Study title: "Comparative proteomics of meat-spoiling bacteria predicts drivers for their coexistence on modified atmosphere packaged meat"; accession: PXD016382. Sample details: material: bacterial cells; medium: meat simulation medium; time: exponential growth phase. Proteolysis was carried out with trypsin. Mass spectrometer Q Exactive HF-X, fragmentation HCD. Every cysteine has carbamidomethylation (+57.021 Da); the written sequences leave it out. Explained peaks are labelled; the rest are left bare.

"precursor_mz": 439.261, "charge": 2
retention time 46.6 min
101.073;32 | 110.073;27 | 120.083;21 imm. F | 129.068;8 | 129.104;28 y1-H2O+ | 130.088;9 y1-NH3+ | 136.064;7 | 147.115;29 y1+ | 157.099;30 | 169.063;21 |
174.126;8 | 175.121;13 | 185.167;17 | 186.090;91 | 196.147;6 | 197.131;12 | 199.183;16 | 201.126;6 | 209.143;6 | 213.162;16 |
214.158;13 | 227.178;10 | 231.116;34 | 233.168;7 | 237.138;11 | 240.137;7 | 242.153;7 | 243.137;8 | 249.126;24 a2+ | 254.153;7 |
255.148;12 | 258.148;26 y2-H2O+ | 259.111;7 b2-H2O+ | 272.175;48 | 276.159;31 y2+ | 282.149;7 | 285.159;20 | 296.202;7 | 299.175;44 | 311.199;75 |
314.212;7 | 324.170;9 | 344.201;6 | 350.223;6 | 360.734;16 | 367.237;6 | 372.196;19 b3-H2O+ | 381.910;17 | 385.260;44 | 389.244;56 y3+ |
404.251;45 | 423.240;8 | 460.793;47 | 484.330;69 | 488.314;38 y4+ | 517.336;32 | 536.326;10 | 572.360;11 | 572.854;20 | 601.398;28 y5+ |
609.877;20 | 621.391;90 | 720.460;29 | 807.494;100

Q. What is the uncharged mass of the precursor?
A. The m/z less the proton mass (1.00728), all multiplied by 2, is 876.507 Da.

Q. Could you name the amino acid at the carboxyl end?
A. The residue is lysine (K).

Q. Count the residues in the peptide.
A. Residue count: 7.

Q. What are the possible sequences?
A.
1. EFLVIEK (confidence 99%)

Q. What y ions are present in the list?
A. y1, y2, y3, y4 and y5.

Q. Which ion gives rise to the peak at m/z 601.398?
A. The ion y5+ gives the peak at m/z 601.398; it corresponds to the last 5 residues (LVIEK), charge 1+.

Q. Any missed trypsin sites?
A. It has none.

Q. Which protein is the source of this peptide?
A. DUF1642 domain-containing protein (RAK27_05600, A0AAW9K192, Carnobacterium maltaromaticum), residues 192 to 198.